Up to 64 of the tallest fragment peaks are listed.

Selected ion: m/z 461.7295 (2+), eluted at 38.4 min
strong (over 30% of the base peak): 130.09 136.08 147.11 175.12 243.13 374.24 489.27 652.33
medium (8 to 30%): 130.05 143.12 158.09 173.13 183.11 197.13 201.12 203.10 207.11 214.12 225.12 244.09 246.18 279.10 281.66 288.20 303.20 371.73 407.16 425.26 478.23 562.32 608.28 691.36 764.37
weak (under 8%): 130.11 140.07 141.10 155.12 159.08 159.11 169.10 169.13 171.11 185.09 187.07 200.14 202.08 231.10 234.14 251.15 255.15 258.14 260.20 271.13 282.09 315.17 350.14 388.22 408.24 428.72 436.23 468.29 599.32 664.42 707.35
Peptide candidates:
#1 [Acetyl]-DLYDAGVK	99%
Elemental formula: C41H63N9O15
Calculated monoisotopic mass: 921.4444 Da
Error: +0.1 ppm
Matched intensity: 51%
Backbone bonds with an ion: 6 of 7
Measured neutral mass: 921.444 Da
Explained peaks: 130.05 = a1+ | 130.09 = y1-NH3+ | 136.08 = immonium Y | 147.11 = y1+ | 159.08 = int DA-CO | 187.07 = int DA | 243.13 = a2+ | 244.09 = int DAG | 246.18 = y2+ | 271.13 = b2+ | 279.10 = int YD | 303.20 = y3+ | 350.14 = int YDA | 374.24 = y4+ | 407.16 = int YDAG | 489.27 = y5+ | 652.33 = y6+

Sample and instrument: The biological source of the sample is Homo sapiens. Sample details: clinical group: histologically normal; time: fetal; material: heart; extract: SDS-PAGE gel protein fractionation; method: gel fractionation, LTQ Orbitrap Velos; fraction: 18. Digestion: trypsin. The peptide ions were fragmented by HCD.